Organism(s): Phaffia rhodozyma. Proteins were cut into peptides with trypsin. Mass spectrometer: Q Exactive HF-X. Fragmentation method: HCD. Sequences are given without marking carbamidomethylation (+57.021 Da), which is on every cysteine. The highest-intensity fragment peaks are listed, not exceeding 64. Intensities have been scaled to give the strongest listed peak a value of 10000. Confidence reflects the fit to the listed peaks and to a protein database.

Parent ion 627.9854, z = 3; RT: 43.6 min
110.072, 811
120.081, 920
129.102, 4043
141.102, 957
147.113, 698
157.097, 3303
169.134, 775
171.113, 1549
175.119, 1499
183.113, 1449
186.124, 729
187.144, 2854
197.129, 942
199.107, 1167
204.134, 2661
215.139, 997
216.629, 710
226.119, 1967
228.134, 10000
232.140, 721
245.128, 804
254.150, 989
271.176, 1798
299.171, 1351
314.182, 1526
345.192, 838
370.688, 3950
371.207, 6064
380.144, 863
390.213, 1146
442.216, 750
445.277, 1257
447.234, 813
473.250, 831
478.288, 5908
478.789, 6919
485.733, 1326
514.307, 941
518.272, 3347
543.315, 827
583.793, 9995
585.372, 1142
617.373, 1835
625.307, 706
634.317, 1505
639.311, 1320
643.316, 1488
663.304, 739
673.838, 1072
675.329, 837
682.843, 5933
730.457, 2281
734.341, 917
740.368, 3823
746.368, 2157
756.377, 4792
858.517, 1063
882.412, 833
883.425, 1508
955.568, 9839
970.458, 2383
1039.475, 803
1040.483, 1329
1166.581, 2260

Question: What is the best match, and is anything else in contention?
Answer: AGK[GG]FPTPVSHADDLQGK
Estimated confidence: near certain
Alternatives: none

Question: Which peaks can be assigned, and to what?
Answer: 110.07 [H immonium], 120.08 [F immonium], 129.10 [y1-H2O], 147.11 [y1], 186.12 [y2-H2O], 204.13 [y2], 299.17 [LQG internal], 314.18 [y3-H2O], 371.21 [b3], 442.22 [y8++], 445.28 [y4], 447.23 [GK[GG]F internal], 485.73 [y9++], 518.27 [b4], 583.79 [y11++], 625.31 [y12-H2O++], 634.32 [y12++], 673.84 [y13-H2O++], 675.33 [y6], 682.84 [y13++], 746.37 [y7], 756.38 [y14++], 883.43 [y8], 970.46 [y9], 1166.58 [y11]

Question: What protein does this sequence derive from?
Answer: Ribosomal protein (A0A0F7SE76), residues 133 to 149.